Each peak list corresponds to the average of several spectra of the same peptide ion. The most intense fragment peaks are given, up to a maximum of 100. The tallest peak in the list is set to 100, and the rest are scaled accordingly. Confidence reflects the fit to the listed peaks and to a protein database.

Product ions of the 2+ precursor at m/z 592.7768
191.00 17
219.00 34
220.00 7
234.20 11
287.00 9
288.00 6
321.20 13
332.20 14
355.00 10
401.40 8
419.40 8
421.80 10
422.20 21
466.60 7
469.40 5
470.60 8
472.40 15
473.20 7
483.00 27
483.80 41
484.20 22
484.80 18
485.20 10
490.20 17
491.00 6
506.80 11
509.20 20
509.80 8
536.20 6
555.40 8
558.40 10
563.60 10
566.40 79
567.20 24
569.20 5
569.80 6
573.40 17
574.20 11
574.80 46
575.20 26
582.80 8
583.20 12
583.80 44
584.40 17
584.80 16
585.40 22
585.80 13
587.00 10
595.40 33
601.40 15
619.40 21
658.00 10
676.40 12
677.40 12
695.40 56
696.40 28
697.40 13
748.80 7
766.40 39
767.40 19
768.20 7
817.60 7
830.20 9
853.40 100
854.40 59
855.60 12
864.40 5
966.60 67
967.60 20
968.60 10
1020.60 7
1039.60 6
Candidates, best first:
1. SMISAEGSTSSK (0.99)
Mods: none
Formula: C46H81N13O21S
Calculated monoisotopic mass: 1183.5391 Da
Bonds covered: 9 of 11
Order not shown by the fragments: S1-M2, S11-K12
Fragment matches: {"853.40": "y9", "566.40": "y6", "966.60": "y10", "854.40": "y9 iso1", "695.40": "y7", "583.80": "p-18^2+", "483.80": "y10^2+", "766.40": "y8", "219.00": "b2", "696.40": "y7 iso1", "422.20": "y4", "619.40": "b6", "967.60": "y10 iso1", "509.20": "y5", "767.40": "y8 iso1", "490.20": "b5", "191.00": "a2", "601.40": "b6-18", "332.20": "b3", "321.20": "y3", "677.40": "y7-18", "676.40": "b7", "234.20": "y2", "419.40": "b4", "401.40": "b4-18", "1020.60": "b11-18", "864.40": "b9"}

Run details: Organism of origin: Danio rerio. Peptides were fragmented with CID. Low-resolution MS/MS; allow 0.5 m/z on fragment masses.